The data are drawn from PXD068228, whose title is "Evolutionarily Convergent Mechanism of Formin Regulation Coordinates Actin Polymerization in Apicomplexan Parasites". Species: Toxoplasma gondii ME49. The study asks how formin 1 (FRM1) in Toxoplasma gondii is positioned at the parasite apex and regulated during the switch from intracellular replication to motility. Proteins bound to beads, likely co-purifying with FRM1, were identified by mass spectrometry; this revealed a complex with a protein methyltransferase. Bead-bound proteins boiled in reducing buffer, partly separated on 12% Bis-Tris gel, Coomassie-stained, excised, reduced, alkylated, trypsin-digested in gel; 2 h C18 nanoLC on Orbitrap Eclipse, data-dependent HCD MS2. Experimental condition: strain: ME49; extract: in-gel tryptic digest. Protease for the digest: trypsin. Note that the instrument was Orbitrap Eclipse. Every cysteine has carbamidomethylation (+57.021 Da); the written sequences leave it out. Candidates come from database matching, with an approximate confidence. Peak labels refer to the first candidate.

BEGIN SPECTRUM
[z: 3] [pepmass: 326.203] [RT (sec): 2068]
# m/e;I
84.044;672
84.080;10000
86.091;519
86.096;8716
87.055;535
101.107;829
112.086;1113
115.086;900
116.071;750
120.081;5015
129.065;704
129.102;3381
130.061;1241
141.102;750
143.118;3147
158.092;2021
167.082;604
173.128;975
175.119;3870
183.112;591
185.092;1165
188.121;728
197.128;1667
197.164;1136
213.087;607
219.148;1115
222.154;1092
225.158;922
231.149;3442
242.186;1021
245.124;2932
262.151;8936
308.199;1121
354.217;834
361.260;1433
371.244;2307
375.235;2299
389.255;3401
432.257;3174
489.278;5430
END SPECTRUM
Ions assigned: 175.12 (y1) | 262.15 (y2) | 375.24 (y3) | 188.12 (y3²⁺) | 432.26 (y4) | 489.28 (y5) | 242.19 (b2) | 389.26 (b3) | 158.09 (y1-NH3) | 245.12 (y2-NH3) | 225.16 (b2-NH3) | 371.24 (b3-H2O) | 101.11 (a1) | 361.26 (a3) | 84.08 (K-NH3 immonium) | 86.10 (L/I immonium) | 112.09 (R-NH3 immonium) | 120.08 (F immonium)
Leading candidate: KLFVGGLSR - 99%
Modified residues: none
Intensity explained: 70%
Bonds covered: 7 of 8
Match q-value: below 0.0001
Source protein: RNA recognition motif-containing protein (TGME49_264610, S8EZL6)
Species: Toxoplasma gondii